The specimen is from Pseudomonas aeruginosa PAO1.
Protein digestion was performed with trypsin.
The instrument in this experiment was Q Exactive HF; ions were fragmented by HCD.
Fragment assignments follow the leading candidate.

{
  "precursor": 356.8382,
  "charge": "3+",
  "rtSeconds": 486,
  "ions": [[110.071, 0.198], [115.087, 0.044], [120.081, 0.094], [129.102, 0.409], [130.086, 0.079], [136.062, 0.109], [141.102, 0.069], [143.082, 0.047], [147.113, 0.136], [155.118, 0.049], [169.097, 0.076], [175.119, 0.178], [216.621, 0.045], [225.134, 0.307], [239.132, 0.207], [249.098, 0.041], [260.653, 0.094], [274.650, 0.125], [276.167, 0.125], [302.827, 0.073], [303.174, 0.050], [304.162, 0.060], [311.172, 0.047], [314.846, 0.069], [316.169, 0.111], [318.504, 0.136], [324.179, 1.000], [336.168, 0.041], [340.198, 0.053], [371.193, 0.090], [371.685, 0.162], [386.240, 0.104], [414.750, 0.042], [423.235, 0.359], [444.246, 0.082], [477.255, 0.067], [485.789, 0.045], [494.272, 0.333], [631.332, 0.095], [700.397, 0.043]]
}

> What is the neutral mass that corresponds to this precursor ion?
1067.493 Da, calculated as (m/z − 1.00728) × 3.

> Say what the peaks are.
110.071  H immonium
120.081  F immonium
175.119  y1
239.132  b4-H3PO4++
274.650  b5-H3PO4++
276.167  y2
316.169  y5++
324.179  precursor-H3PO4+++
340.198  b3-H3PO4
371.193  y6-H2O++
371.685  y6-NH3++
423.235  y3
444.246  y7++
477.255  b4-H3PO4
494.272  y4
631.332  y5

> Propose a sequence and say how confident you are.
* T(ph)KQHAFTR | 99%